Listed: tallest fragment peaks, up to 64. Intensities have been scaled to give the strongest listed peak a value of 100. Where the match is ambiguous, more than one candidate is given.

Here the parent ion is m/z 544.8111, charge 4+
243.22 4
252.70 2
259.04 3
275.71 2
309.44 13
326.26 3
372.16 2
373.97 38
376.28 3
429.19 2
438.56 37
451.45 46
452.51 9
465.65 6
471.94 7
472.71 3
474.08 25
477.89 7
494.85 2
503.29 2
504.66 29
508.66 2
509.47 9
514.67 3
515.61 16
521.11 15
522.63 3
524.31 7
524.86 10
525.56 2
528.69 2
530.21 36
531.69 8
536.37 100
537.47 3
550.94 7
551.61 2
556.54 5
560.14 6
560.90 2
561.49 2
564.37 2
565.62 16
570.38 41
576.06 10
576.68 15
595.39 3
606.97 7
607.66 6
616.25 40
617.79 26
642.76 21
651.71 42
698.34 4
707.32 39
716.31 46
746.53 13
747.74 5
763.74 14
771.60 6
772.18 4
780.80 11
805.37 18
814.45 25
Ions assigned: y1+ = 451.45, y3+ = 651.71, y7++ = 530.21, y8++ = 565.62, y9++ = 616.25, y11++ = 716.31, y12++ = 780.80, b2+ = 504.66, b3+ = 617.79, b4+ = 746.53, b12++ = 763.74, y10-H2O++ = 642.76, b7-H2O++ = 515.61, b13-H2O++ = 805.37, y12+++ or y7-H2O++ = 521.11, y1+ M+1 = 452.51
Leading candidate: (+304.21)-AQLEEATAAHAQTVK(+304.21) [0.99]
Modifications: a TMTpro tag on the N-terminus and a TMTpro tag on K15; Elemental formula: C82[13C]14H160N22[15N]4O30; Calculated monoisotopic mass: 2175.2145 Da; Error: +0.4 ppm; Bond coverage: 8 of 14; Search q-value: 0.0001; Source protein: Rootletin (Crocc, Q8CJ40); Taxon: Mus musculus; Order not shown by the fragments: A1-Q2, E5-A6, A9-Q12, T13-V14

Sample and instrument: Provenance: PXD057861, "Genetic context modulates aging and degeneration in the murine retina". The sample comes from Mus musculus. Proteomics part of a multi-omics study of retinal aging across nine genetically diverse mouse strains (C57BL/6J, 129S1/SvImJ, NZO/HlLtJ, WSB/EiJ, CAST/EiJ, PWK/PhJ, NOD/ShiLtJ, A/J, BALB/cJ) at 4, 12 and 18+ months in both sexes. Retinal samples were randomized into TMTpro 16-plex multiplexes with a pooled carrier channel, so each run mixes strains and ages. Conditions of this sample: material: retina; mixed conditions: nine mouse strains at 4, 12 and 18 months, both sexes, plus pooled carrier channel. Proteins were subjected to digestion with trypsin. Acquisition details: instrument Orbitrap Eclipse, fragmentation CID. Fragment masses are of low resolution, good to about 0.5 m/z.